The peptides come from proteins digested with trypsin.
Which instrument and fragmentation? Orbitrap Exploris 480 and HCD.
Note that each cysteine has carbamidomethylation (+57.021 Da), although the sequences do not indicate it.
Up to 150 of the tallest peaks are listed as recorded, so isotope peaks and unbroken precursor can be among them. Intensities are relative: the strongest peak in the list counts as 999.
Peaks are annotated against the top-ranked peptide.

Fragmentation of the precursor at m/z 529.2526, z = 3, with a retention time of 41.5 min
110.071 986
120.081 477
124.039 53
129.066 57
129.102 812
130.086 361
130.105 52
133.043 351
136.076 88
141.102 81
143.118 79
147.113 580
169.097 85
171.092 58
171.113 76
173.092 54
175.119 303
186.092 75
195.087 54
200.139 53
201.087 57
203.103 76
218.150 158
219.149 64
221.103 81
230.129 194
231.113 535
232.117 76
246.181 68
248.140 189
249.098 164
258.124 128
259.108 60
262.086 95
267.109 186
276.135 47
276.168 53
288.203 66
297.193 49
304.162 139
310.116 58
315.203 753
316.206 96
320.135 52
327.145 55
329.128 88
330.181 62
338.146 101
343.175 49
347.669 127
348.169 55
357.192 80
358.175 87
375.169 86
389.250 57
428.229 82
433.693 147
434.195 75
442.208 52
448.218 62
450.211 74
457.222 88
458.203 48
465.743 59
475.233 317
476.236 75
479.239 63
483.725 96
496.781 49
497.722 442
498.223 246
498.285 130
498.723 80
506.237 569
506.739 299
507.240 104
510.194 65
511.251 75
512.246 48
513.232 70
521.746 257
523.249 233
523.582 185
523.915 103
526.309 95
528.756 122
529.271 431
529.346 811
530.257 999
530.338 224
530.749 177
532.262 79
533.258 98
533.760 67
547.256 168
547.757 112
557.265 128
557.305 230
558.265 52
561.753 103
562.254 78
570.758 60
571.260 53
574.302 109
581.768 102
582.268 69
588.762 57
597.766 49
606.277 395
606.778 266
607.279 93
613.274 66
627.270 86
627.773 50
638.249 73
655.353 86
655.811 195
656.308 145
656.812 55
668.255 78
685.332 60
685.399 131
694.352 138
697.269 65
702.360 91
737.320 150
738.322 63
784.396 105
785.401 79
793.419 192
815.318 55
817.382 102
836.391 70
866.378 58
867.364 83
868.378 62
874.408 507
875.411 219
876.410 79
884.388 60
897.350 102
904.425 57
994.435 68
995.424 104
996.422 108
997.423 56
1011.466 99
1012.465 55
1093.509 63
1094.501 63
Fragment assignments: 110.071 [H immonium] | 120.081 [F immonium] | 129.102 [y1-H2O] | 130.086 [y1-NH3] | 130.105 [y1-H2O isotope] | 133.043 [C(cam) immonium] | 141.102 [PA-CO internal] | 143.118 [VA-CO internal] | 147.113 [y1] | 169.097 [PA internal] | 171.113 [VA internal] | 173.092 [AE-CO internal] | 195.087 [HG internal] | 200.139 [y2-H2O] | 201.087 [AE internal] | 218.150 [y2] | 248.140 [a2] | 249.098 [EH-H2O internal] | 258.124 [b2-H2O] | 259.108 [b2-NH3] | 267.109 [EH internal] | 276.135 [b2] | 297.193 [y3-H2O] | 310.116 [HGD internal] | 315.203 [y3] | 316.206 [y3 isotope] | 320.135 [AEH-H2O internal] | 329.128 [CPA internal] | 338.146 [AEH internal] | 347.669 [b6-H2O 2+] | 348.169 [b6-H2O 2+ isotope] | 357.192 [b3-H2O] | 358.175 [b3-NH3] | 428.229 [b4-H2O] | 433.693 [b8-H2O 2+] | 434.195 [b8-H2O 2+ isotope] | 457.222 [y4-H2O] | 458.203 [y4-NH3] | 475.233 [y4] | 476.236 [y4 isotope] | 497.722 [b9-H2O 2+] | 498.223 [b9-H2O 2+ isotope] | 498.723 [b9-H2O 2+ 2nd isotope] | 506.237 [y9 2+] | 506.739 [y9 2+ isotope] | 507.240 [y9 2+ 2nd isotope] | 523.249 [prec-H2O 3+] | 523.582 [prec-H2O 3+ isotope] | 523.915 [prec-H2O 3+ 2nd isotope] | 547.256 [b10-H2O 2+] | 547.757 [b10-H2O 2+ isotope] | 561.753 [y10-H2O 2+] | 562.254 [y10-H2O 2+ isotope] | 570.758 [y10 2+] | 571.260 [y10 2+ isotope] | 574.302 [y5] | 597.766 [y11-NH3 2+] | 606.277 [y11 2+] | 606.778 [y11 2+ isotope] | 607.279 [y11 2+ 2nd isotope] | 627.270 [b11-H2O 2+] | 627.773 [b11-H2O 2+ isotope] | 655.811 [y12 2+] | 656.308 [y12 2+ isotope] | 656.812 [y12 2+ 2nd isotope] | 685.332 [y6-NH3] | 702.360 [y6] | 817.382 [y7] | 866.378 [b8-H2O] | 867.364 [b8-NH3] | 874.408 [y8] | 875.411 [y8 isotope] | 876.410 [y8 2nd isotope] | 884.388 [b8] | 994.435 [b9-H2O] | 995.424 [b9-NH3] | 996.422 [b9-NH3 isotope] | 997.423 [b9-NH3 2nd isotope] | 1011.466 [y9] | 1012.465 [y9 isotope] | 1093.509 [b10-H2O]
Candidate: QFVAEHGDQVCPAK
Confidence: 99%
Close rivals: -
Chemical formula: C68H104N20O22S | Calculated mass: 1584.7355 Da | Mass error: +0.3 ppm | Matched intensity: 60% | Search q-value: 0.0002 | Observed mass: 1584.736 Da | Residues the ladder does not order: Q1-F2